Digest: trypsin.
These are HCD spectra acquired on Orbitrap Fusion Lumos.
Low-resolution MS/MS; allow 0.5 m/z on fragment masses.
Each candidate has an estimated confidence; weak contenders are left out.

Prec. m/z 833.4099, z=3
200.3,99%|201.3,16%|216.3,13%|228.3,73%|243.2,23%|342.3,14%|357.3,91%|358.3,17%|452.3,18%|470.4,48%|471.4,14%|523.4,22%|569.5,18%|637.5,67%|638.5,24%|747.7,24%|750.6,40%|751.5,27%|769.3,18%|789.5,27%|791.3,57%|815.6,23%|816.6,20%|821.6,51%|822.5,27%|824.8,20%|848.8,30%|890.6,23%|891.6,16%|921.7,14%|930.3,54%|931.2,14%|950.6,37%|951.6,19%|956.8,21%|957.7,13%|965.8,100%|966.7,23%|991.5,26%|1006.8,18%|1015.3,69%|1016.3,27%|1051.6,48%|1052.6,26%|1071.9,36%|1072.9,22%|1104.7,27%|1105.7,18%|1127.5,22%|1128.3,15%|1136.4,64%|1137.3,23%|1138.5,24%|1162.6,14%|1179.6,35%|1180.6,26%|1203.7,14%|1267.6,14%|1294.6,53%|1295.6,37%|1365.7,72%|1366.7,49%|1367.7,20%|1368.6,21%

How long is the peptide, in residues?
Residue count: 22.

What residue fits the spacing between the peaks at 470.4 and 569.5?
That is a gap of 99.1, so it matches valine (V) (residue mass 99.1).

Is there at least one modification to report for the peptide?
No, there is none to report.

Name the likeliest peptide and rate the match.
NIELVAYDSKADQTEAINAYNR (confidence 99%)

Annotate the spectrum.
y3 452.3 | y4 523.4 | y5 637.5 | y6 750.6 | y7 821.6 | y8 950.6 | y9 1051.6 | y10 1179.6 | y11 1294.6 | y12 1365.7 | y13++ 747.7 | y14++ 791.3 | y15++ 848.8 | y16++ 930.3 | y17++ 965.8 | y18++ 1015.3 | y19++ 1071.9 | y20++ 1136.4 | b2 228.3 | b3 357.3 | b4 470.4 | b5 569.5 | a2 200.3 | a8 890.6 | b21++ or y10-NH3 1162.6 | b3 M+1 358.3 | b4 M+1 471.4 | y5 M+1 638.5 | y7 M+1 822.5 | y8 M+1 951.6 | y9 M+1 1052.6 | y10 M+1 1180.6 | y11 M+1 1295.6 | y12 M+1 1366.7